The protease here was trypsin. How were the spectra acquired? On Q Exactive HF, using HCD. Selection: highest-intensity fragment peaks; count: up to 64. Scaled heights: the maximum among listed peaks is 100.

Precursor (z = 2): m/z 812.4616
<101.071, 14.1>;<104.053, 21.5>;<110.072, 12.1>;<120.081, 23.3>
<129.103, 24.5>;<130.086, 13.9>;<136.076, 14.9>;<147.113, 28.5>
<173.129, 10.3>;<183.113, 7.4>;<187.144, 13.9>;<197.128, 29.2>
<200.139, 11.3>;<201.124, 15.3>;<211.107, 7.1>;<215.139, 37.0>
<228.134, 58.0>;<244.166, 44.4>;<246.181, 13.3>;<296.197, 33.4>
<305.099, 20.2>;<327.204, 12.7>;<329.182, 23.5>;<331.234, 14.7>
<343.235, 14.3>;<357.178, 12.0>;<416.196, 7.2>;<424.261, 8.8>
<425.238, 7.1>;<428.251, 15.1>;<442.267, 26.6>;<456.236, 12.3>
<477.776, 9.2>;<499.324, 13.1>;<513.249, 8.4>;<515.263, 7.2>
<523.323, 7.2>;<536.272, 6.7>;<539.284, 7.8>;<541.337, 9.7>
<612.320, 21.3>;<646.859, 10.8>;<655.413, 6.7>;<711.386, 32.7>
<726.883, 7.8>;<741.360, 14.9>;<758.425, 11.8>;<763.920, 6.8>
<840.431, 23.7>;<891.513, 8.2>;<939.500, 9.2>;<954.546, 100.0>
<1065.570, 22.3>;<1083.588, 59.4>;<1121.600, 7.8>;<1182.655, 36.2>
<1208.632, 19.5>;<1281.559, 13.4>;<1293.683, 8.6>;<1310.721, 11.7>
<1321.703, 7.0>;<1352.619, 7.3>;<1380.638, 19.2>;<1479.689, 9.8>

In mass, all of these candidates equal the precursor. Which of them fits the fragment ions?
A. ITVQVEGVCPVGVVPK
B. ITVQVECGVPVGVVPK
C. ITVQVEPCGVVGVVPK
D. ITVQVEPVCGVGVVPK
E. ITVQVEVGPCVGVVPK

D, sequence ITVQVEPVCGVGVVPK. Matched b and y ions per candidate: 12 for A, 12 for B, 12 for C, 14 for D and 12 for E.

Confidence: almost certain, 99%
Matched peaks: Q immonium 101.071; y1-H2O 129.103; y1-NH3 130.086; y1 147.113; internal TV-CO 173.129; internal TV-H2O 183.113; a2 187.144; b2-H2O 197.128; internal VQ-CO 200.139; internal TV 201.124; b2 215.139; internal VQ 228.134; y2 244.166; b3-H2O 296.197; internal VQV 327.204; internal TVQ 329.182; y3 343.235; internal QVE 357.178; b4-H2O 424.261; b4-NH3 425.238; internal TVQV 428.251; b4 442.267; y10^2 477.776; y5 499.324; internal PVCGVG 513.249; b5-H2O 523.323; b5 541.337; y13-H2O^2 646.859; y7 655.413; y8 758.425; y10 954.546; y11-H2O 1065.570; y11 1083.588; y12 1182.655; y13-NH3 1293.683; y13 1310.721